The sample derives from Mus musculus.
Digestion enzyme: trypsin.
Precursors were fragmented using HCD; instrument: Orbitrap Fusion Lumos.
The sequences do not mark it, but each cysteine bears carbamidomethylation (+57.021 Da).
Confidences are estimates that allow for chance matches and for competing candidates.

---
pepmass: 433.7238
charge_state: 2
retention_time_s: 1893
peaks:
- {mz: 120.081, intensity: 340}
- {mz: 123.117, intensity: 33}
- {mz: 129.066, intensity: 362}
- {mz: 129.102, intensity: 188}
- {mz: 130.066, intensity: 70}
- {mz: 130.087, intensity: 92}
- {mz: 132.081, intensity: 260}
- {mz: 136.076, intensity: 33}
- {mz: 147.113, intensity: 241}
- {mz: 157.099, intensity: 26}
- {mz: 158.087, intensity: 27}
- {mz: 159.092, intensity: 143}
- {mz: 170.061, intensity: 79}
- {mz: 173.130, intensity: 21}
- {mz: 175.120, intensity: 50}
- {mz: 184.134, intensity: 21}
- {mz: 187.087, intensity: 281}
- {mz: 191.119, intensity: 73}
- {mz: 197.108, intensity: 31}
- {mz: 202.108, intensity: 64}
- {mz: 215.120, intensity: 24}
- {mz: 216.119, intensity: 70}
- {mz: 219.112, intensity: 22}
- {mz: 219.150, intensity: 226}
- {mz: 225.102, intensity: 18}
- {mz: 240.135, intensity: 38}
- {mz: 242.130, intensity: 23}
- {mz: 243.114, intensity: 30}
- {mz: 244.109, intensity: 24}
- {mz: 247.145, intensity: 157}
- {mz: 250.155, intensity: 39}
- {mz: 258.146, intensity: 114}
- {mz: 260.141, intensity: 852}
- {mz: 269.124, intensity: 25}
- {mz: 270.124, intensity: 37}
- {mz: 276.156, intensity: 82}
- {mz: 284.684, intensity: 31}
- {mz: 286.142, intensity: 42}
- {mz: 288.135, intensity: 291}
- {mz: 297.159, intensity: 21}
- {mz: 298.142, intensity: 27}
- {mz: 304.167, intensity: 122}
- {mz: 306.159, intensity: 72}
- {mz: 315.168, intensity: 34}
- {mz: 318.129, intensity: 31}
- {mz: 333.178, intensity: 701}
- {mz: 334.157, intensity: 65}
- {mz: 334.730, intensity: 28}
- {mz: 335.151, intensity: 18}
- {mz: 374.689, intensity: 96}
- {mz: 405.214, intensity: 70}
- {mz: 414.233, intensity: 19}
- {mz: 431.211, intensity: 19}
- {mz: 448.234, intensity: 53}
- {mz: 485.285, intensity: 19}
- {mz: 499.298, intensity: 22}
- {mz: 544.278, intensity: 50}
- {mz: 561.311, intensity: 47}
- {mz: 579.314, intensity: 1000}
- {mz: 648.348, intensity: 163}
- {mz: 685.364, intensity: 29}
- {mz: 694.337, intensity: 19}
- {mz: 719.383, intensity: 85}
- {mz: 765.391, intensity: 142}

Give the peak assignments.
120.081 F immonium | 129.102 y1-H2O | 130.087 y1-NH3 | 147.113 y1 | 157.099 internal VG | 159.092 W immonium | 219.150 internal FV-CO | 247.145 internal FV | 258.146 y2-H2O | 260.141 a2 | 270.124 b2-H2O | 276.156 y2 | 286.142 internal VGE | 288.135 b2 | 304.167 internal FVG | 306.159 internal WF-CO | 315.168 y3-H2O | 333.178 y3 | 334.157 internal WF | 374.689 y6-NH3^2 | 414.233 y4-H2O | 579.314 y5 | 765.391 y6

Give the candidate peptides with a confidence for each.
TWFVGEK 98%

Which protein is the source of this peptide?
Glutathione S-transferase Mu 4 (Gstm4, Q8R5I6), residues 146 to 152.

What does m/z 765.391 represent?
The ion y6 accounts for m/z 765.391: the last 6 residues (WFVGEK), charge 1+.